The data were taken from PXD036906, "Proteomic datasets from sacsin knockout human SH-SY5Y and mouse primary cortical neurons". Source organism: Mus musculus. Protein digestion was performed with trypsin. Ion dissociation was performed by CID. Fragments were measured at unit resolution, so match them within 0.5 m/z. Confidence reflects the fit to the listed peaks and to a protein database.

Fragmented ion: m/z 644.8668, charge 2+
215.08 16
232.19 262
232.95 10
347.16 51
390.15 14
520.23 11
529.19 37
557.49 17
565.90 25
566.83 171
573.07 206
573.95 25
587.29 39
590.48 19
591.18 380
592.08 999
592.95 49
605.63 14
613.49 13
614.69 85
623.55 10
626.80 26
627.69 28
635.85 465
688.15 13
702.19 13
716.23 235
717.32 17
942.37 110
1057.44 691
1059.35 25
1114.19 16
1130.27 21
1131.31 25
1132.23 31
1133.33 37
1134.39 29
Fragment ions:
b5: 1057.44
precursor-H2O++: 635.85
y2: 232.19
b2: 716.23
y5: 573.07
b4: 942.37
y3: 347.16
b1: 587.29
b5++: 529.19
y5 13C: 573.95
b2 13C: 717.32
Best match: (+229.16)-K(+229.16)EPEDGR [95%]
Chemical formula: C49[13C]8H95N13[15N]2O18; Calculated monoisotopic mass: 1287.7189 Da; Precursor error: +0.1 ppm; Intensity explained: 50%; Bonds covered: 4 of 6; Species: Mus musculus; Precursor neutral mass: 1287.719 Da; Order not shown by the fragments: P3-E4, G6-R7